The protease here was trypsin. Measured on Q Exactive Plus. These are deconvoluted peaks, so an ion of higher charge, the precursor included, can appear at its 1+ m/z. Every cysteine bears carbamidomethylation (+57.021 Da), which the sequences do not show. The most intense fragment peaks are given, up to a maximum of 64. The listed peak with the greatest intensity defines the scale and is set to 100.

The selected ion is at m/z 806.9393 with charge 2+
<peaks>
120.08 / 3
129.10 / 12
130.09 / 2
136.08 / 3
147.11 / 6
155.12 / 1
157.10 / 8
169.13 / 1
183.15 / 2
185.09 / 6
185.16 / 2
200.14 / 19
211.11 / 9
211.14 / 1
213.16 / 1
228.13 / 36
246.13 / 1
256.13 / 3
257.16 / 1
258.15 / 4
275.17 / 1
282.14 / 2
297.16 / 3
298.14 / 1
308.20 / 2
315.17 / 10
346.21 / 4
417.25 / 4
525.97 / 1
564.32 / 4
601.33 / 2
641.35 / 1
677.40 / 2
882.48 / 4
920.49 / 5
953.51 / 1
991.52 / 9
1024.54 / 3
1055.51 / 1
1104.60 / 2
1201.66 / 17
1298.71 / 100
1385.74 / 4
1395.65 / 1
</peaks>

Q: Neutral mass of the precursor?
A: Multiplying (m/z − 1.00728) by 2 gives a neutral mass of 1611.864 Da.

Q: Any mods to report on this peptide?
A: No modifications to list.

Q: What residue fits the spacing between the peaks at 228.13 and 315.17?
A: The match is serine (S): gap 87.04, residue mass 87.03.

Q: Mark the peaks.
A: 147.11 -> y1+ +K | 275.17 -> y2+ +Q | 346.21 -> y3+ +A | 417.25 -> y4+ +A | 564.32 -> y5+ +F | 677.40 -> y6+ +L | 920.49 -> y8+ +NE | 991.52 -> y9+ +A | 1104.60 -> y10+ +I | 1201.66 -> y11+ +P | 601.33 -> y11++ | 1298.71 -> y12+ +P | 1385.74 -> y13+ +S | 228.13 -> b2+ +NL | 315.17 -> b3+ +S | 129.10 -> y1-H2O+ | 130.09 -> y1-NH3+ | 257.16 -> y2-H2O+ | 258.15 -> y2-NH3+ | 641.35 -> y12-NH3++ | 211.11 -> b2-NH3+ | 297.16 -> b3-H2O+ | 298.14 -> b3-NH3+ | 200.14 -> a2+ | 157.10 -> internal SP-CO | 183.15 -> internal PI-CO | 185.09 -> internal SP | 211.14 -> internal PI | 308.20 -> internal PPI | 120.08 -> Imm-F

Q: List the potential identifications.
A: NLSPPIANELFAAQK [0.99]

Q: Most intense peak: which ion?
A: What appears at m/z 1298.71 is y12+, namely the last 12 residues (PPIANELFAAQK), charge 1+.

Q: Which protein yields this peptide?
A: Uncharacterized protein (NVIE_025910, A0A060HUX3), residues 93 to 107.

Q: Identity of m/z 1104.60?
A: The ion y10+ accounts for m/z 1104.60: the last 10 residues (IANELFAAQK), charge 1+.